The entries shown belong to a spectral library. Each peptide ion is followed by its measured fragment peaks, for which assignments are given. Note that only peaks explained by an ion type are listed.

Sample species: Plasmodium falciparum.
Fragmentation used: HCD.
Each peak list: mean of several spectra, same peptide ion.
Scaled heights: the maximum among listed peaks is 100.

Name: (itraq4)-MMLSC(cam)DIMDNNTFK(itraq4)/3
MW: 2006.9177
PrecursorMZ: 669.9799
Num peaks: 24
104.053 16 Imm-M
133.044 9 Imm-C(cam)
145.108 34 whole tag
201.124 9 int. LS
276.066 7 int. C(cam)D
276.151 11 b1
291.216 100 y1
363.099 7 int. SC(cam)D
407.193 23 b2
438.286 46 y2
492.283 8 a3
520.277 34 b3
539.334 19 y3
589.299 13 b4-H2O
607.310 12 b4
653.378 8 y4
750.394 6 y5-NH3
767.421 9 y5
865.421 7 y6-NH3
882.368 62 b6
882.451 8 y6
995.456 9 b7
996.461 9 y7-NH3
1013.490 7 y7
Conf.: confident

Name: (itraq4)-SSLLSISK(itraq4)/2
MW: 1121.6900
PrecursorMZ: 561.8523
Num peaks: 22
145.109 56 whole tag
173.128 5 int. SL-CO
201.123 6 int. SL
204.146 8 a1
232.141 16 b1
291.215 100 y1
301.163 6 b2-H2O
319.173 20 b2
360.236 5 y2-H2O
378.247 93 y2
404.263 32 a3
414.248 13 b3-H2O
432.258 47 b3
491.332 32 y3
552.849 20 precursor-H2O++
578.364 92 y4
614.364 22 b5-H2O
632.376 13 b5
691.448 46 y5
727.450 7 b6-H2O
804.533 9 y6
891.564 18 y7
Conf.: confident

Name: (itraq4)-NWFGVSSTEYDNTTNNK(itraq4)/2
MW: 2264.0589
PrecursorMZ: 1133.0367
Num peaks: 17
136.074 48 Imm-Y
145.107 63 whole tag
159.090 16 Imm-W
259.152 100 b1
291.212 59 y1
405.255 36 y2
417.237 20 a2
445.228 47 b2
519.298 25 y3
564.302 16 a3
592.298 27 b3
620.343 20 y4
649.320 69 b4
721.392 25 y5
748.385 27 b5
835.427 26 b6
1124.524 19 precursor-NH3++
Conf.: confident

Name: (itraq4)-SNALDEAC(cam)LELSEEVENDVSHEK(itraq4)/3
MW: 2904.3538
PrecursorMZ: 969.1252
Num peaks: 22
102.055 9 Imm-E
110.072 18 Imm-H
133.043 15 Imm-C(cam)
145.109 22 whole tag
291.216 100 y1
346.125 9 int. SEE
417.223 22 b3
420.259 18 y2
530.308 22 b4
557.320 19 y3
644.351 31 y4
645.336 42 b5
743.419 14 y5
774.378 29 b6
845.414 39 b7
858.444 8 y6
972.496 12 y7
1005.445 34 b8
1101.542 13 y8
1118.531 9 b9
1200.598 9 y9
1247.573 16 b10
Conf.: confident